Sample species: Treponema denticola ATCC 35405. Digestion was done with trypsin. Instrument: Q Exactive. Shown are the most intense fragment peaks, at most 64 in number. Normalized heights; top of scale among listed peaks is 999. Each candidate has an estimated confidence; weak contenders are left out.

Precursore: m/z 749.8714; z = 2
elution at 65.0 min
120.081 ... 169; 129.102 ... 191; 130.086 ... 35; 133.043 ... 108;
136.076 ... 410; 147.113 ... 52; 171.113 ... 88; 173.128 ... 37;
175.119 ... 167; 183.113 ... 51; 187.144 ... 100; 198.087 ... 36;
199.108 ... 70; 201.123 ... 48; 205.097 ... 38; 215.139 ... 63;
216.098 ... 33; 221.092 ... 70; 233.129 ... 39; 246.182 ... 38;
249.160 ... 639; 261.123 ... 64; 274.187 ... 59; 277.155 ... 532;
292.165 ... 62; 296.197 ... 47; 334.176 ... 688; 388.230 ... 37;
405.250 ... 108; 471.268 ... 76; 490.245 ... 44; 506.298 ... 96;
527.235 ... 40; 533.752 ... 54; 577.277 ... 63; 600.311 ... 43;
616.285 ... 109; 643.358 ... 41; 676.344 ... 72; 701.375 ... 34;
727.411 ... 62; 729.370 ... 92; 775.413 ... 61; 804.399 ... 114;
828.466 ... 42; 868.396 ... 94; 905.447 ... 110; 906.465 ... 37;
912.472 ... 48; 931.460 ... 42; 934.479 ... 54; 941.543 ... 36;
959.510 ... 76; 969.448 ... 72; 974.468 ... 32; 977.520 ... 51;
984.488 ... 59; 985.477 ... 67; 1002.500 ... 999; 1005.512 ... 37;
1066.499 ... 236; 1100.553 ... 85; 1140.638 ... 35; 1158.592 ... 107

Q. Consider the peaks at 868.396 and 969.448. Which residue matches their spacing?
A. The difference is 101.052, which corresponds to threonine (T), residue mass 101.048.

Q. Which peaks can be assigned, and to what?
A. 175.119 = y1, 274.187 = y2, 388.230 = y3, 868.396 = y7, 969.448 = y8, 1066.499 = y9, 533.752 = y9^2, 277.155 = b2, 334.176 = b3, 471.268 = y4-CH4SO, 600.311 = y5-CH4SO, 804.399 = y7-CH4SO, 905.447 = y8-CH4SO, 1002.500 = y9-CH4SO, 1158.592 = y11-CH4SO, 249.160 = a2, 171.113 = int PT-CO, 199.108 = int PT, 205.097 = int GF, 221.092 = int YG, 120.081 = Imm-F, 136.076 = Imm-Y

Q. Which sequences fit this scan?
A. LYGVPTGFEM(+15.99)NVR - very high
Looks chimeric with: RPLFEFSGAC(+57.02)AGC(+57.02)GETPYVK [z=3] - 147.113 = y1, 246.182 = y2, 506.298 = y4, 643.358 = b5, 934.479 = b8, 1005.512 = b9